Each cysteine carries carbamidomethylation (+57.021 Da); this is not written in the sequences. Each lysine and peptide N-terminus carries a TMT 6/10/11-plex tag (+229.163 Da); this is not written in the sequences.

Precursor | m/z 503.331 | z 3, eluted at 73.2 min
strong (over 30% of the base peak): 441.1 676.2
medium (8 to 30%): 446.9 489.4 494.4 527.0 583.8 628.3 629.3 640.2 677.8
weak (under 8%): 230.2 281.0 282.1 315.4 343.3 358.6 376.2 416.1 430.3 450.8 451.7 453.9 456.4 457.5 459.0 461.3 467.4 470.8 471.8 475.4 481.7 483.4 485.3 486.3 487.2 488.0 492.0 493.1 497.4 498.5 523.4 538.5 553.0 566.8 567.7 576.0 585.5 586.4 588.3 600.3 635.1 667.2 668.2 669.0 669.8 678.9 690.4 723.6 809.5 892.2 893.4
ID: LLGDKFK - 98%
PTMs: only the fixed ones | Monoisotopic mass: 1506.9742 Da | Explained intensity: 35% | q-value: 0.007 | Protein: Protein-lysine N-trimethyltransferase SMYD5 (SMYD5, Q6GMV2) | Residues: 208-214 | Protein's organism: Homo sapiens | Measured neutral mass: 1506.971 Da | Residues the ladder does not order: G3-D4
Peak identities: 376.2 -> y(1) +K; 523.4 -> y(2) +F; 441.1 -> y(3)²⁺ +K; 527.0 -> y(5)²⁺ +GD; 583.8 -> y(6)²⁺ +L; 343.3 -> b(1) +L; 456.4 -> b(2) +L; 628.3 -> b(4) +GD; 489.4 -> y(4)-H2O²⁺; 485.3 -> a(3); 497.4 -> precursor-H2O³⁺; 457.5 -> b(2) iso1; 629.3 -> b(4) iso1

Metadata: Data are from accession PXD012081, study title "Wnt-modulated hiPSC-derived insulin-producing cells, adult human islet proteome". Organism: Homo sapiens. Recorded for this sample: run type: fraction series; material: hiPSC-derived pancreatic endocrine cells and adult pancreatic islets (mixed in TMT pool); extract: basic pH reversed-phase peptide fraction. The peptides result from digestion with trypsin. Acquisition details: instrument Orbitrap Fusion, fragmentation CID. Fragment tolerance: 0.5 m/z.